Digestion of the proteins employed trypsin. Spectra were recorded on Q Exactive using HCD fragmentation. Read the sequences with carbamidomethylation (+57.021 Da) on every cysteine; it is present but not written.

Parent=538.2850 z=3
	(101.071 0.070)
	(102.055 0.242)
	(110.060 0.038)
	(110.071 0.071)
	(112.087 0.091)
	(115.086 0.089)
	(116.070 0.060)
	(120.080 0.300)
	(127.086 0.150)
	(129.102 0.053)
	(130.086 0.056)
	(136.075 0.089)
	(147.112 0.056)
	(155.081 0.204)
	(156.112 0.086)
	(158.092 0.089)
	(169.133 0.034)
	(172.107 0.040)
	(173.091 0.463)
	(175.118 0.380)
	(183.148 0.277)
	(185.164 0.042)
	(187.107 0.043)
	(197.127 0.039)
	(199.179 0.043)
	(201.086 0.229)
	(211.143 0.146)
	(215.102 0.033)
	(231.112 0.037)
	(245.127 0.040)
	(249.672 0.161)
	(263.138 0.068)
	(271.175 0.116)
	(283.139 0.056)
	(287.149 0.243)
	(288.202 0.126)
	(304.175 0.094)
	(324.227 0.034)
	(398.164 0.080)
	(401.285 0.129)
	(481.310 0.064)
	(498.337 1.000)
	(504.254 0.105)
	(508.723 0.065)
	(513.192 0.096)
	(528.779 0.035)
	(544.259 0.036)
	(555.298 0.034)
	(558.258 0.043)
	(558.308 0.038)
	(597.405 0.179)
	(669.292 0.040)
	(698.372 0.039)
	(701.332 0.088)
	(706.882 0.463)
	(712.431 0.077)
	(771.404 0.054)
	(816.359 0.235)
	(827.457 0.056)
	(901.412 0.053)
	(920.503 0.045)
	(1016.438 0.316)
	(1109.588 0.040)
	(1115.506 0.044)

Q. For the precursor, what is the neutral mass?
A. That works out to 1611.833 Da: (m/z − 1.00728) × 3.

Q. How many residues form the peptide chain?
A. A total of 14 residues.

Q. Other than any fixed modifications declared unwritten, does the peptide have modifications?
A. No, none.

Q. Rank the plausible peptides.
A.
#1 AEFRPGQDDVPILR	very high, 99%

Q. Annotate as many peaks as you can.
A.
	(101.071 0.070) imm(Q)
	(102.055 0.242) imm(E)
	(110.060 0.038) ?
	(110.071 0.071) ?
	(112.087 0.091) imm(R-NH3)
	(115.086 0.089) ?
	(116.070 0.060) ?
	(120.080 0.300) imm(F)
	(127.086 0.150) int. PG-CO
	(129.102 0.053) ?
	(130.086 0.056) ?
	(136.075 0.089) ?
	(147.112 0.056) ?
	(155.081 0.204) int. PG
	(156.112 0.086) ?
	(158.092 0.089) y1-NH3
	(169.133 0.034) int. VP-CO
	(172.107 0.040) ?
	(173.091 0.463) a2
	(175.118 0.380) y1
	(183.148 0.277) int. PI-CO
	(185.164 0.042) ?
	(187.107 0.043) int. DV-CO
	(197.127 0.039) int. VP
	(199.179 0.043) ?
	(201.086 0.229) b2
	(211.143 0.146) int. PI
	(215.102 0.033) int. DV
	(231.112 0.037) ?
	(245.127 0.040) ?
	(249.672 0.161) y4++
	(263.138 0.068) ?
	(271.175 0.116) y2-NH3
	(283.139 0.056) int. PGQ
	(287.149 0.243) ?
	(288.202 0.126) y2
	(304.175 0.094) int. FR
	(324.227 0.034) int. PIL
	(398.164 0.080) int. PGQD
	(401.285 0.129) y3
	(481.310 0.064) y4-NH3
	(498.337 1.000) y4
	(504.254 0.105) b4
	(508.723 0.065) b9++
	(513.192 0.096) int. PGQDD
	(528.779 0.035) ?
	(544.259 0.036) ?
	(555.298 0.034) y10++
	(558.258 0.043) b10++
	(558.308 0.038) ?
	(597.405 0.179) y5
	(669.292 0.040) ?
	(698.372 0.039) y12-NH3++
	(701.332 0.088) ?
	(706.882 0.463) y12++
	(712.431 0.077) y6
	(771.404 0.054) y13++
	(816.359 0.235) ?
	(827.457 0.056) y7
	(901.412 0.053) b8
	(920.503 0.045) ?
	(1016.438 0.316) b9
	(1109.588 0.040) y10
	(1115.506 0.044) b10